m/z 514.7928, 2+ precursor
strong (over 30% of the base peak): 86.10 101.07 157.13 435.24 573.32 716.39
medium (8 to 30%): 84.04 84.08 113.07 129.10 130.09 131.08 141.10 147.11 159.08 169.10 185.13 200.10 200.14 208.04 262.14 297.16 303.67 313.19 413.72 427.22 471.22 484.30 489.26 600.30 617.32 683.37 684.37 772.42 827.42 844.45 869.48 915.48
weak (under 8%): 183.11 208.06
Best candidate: IAQVQDQVK
Match probability: 0.99
Alternatives: none close
Elemental formula: C44H77N13O15; Share of listed intensity explained: 58%; Bond coverage: 6 of 8; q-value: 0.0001; Stretches of unproven order: D6-V8
Peaks accounted for: 147.11 -> y1 +K; 489.26 -> y4 +DQV; 617.32 -> y5 +Q; 716.39 -> y6 +V; 844.45 -> y7 +Q; 915.48 -> y8 +A; 185.13 -> b2 +IA; 313.19 -> b3 +Q; 129.10 -> y1-H2O; 130.09 -> y1-NH3; 600.30 -> y5-NH3; 827.42 -> y7-NH3; 413.72 -> y7-H2O++; 157.13 -> a2; 200.10 -> AQ internal; 471.22 -> QVQD internal; 84.04 -> Imm-Q-NH3; 84.08 -> Imm-K-NH3; 86.10 -> Imm-L/I; 101.07 -> Imm-Q

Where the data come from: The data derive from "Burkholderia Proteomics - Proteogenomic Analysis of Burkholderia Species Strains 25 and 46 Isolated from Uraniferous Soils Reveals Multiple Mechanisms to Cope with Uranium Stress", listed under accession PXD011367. Origin (species): Burkholderia sp. H5.7(2011). Sample details: strain: SRS-46; genome: SAMN08567954; material: cells; treatment: uranyl nitrate; dose: 1000 µM uranium; time: 1 day; medium: 4 M medium with 0.04% yeast extract. Enzyme used for proteolysis: trypsin. Analysis was carried out on Q Exactive.